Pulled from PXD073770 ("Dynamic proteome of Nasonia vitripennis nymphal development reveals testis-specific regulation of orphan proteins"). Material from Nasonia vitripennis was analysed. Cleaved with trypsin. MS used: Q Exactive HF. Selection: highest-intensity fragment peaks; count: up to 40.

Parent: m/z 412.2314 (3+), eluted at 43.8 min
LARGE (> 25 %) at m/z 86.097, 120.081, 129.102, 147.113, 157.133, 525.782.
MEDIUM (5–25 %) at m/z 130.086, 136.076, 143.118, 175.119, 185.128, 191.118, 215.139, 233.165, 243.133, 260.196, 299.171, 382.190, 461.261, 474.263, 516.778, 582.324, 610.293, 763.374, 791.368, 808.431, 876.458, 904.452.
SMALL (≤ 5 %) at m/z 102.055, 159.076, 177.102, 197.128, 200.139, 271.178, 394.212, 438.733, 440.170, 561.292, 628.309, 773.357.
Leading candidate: AIELDRNYLK
Estimated probability: 99%
Modified residues: none
Monoisotopic mass: 1233.6717 Da
Precursor mass error: +0.5 ppm
Intensity explained: 70%
Cleavages seen: 6 of 9
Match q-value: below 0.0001
Order taken from the database: D5-Y8
Explained peaks:
86.10 imm(L/I)
157.13 a2+
525.78 y8++
147.11 y1+
129.10 y1-H2O+
136.08 imm(Y)
130.09 y1-NH3+
185.13 b2+
516.78 y8-H2O++
461.26 y7++
215.14 int(IE-CO)
582.32 y9++
260.20 y2+
243.13 int(IE)
808.43 y6+
102.06 imm(E)